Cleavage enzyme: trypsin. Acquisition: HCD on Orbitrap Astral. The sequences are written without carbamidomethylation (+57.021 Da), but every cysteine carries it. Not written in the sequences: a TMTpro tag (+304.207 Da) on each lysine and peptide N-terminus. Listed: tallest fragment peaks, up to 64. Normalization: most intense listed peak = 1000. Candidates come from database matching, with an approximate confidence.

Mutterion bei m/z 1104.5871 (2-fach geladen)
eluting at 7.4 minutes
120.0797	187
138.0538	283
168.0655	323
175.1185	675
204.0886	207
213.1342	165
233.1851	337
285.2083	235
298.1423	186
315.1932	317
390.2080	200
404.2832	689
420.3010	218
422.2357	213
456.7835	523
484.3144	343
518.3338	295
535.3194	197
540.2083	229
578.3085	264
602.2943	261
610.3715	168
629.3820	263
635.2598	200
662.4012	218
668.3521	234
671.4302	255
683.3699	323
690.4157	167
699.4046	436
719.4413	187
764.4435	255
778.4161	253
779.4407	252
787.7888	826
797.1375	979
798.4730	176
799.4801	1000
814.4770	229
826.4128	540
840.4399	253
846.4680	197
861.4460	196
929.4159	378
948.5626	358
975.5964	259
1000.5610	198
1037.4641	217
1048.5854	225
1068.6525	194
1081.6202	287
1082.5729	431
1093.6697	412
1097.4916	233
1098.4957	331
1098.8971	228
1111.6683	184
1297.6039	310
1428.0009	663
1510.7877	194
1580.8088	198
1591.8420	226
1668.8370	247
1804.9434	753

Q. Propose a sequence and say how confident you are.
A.
  VHSAVITVPAYFNDSQR (99%)

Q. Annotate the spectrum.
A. 120.0797 [imm(F)], 175.1185 [y1], 390.2080 [y3], 404.2832 [b1], 540.2083 [int(YFND)], 610.3715 [b3-H2O], 699.4046 [b4], 798.4730 [b5], 929.4159 [y7], 1093.6697 [b8-H2O], 1097.4916 [y9], 1111.6683 [b8], 1297.6039 [y11], 1580.8088 [y14]

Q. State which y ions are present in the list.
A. y1, y3, y7, y9, y11 and y14.

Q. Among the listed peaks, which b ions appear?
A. b1, b4, b5 and b8.

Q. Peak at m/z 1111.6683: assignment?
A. That's b8 at m/z 1111.6683, in other words the first 8 residues (VHSAVITV), charge 1+.

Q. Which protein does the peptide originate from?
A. Heat shock-related 70 kDa protein 2 (HSPA2, P54652), residues 140 to 156.